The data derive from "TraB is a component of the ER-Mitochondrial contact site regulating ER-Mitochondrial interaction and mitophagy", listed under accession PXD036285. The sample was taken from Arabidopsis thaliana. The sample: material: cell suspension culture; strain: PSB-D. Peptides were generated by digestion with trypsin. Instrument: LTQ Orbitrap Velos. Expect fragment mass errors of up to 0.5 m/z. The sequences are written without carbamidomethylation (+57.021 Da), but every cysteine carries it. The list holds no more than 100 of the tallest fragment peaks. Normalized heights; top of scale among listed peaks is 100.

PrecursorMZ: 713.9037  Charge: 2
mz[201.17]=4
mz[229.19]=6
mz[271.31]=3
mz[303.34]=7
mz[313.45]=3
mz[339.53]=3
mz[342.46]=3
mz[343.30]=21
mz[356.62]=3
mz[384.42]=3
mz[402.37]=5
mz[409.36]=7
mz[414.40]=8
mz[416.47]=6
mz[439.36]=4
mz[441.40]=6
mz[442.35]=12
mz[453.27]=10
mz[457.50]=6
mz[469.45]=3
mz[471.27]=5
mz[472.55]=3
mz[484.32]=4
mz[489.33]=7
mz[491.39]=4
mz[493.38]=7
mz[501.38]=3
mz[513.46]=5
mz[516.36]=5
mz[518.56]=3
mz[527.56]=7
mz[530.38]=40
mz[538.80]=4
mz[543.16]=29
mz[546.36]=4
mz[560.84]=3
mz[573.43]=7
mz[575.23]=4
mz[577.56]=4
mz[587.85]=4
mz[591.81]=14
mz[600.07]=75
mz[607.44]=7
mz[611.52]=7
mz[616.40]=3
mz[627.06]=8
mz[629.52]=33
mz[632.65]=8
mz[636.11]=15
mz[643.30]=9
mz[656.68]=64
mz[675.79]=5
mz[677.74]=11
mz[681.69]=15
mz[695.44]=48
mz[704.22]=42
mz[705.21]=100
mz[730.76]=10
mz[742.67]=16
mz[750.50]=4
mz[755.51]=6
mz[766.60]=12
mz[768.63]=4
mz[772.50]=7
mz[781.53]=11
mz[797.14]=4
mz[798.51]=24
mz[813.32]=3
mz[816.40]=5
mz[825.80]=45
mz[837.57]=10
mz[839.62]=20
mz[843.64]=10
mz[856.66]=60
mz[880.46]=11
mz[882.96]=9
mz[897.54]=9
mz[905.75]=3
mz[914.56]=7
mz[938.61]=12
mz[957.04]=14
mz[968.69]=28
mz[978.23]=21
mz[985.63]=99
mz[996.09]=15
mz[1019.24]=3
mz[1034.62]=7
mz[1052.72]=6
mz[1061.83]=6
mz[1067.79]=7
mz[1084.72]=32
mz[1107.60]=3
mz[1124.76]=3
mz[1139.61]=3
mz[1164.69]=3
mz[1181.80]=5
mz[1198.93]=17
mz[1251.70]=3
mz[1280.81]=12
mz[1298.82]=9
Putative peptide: DINVENLVNLRK
Confidence in the match: high
Theoretical neutral mass: 1425.7940 Da; Error: -0.8 ppm; Explained intensity: 58%; Observed mass: 1425.793 Da
Peaks accounted for:
a2	201.17
b2	229.19
y2	303.34
b3	343.30
a4	414.40
y3	416.47
b4	442.35
y8++	493.38
y4-NH3	513.46
y4	530.38
y9++	543.16
y10++	600.07
y5-H2O	611.52
y5	629.52
y11++	656.68
prec-H2O++	705.21
y6	742.67
b7-NH3	781.53
b7	798.51
y7-NH3	839.62
y7	856.66
b8-NH3	880.46
b8	897.54
y8-NH3	968.69
y8	985.63
y9-NH3	1067.79
y9	1084.72
b10-NH3	1107.60
b10	1124.76
y10-NH3	1181.80
y10	1198.93
b11	1280.81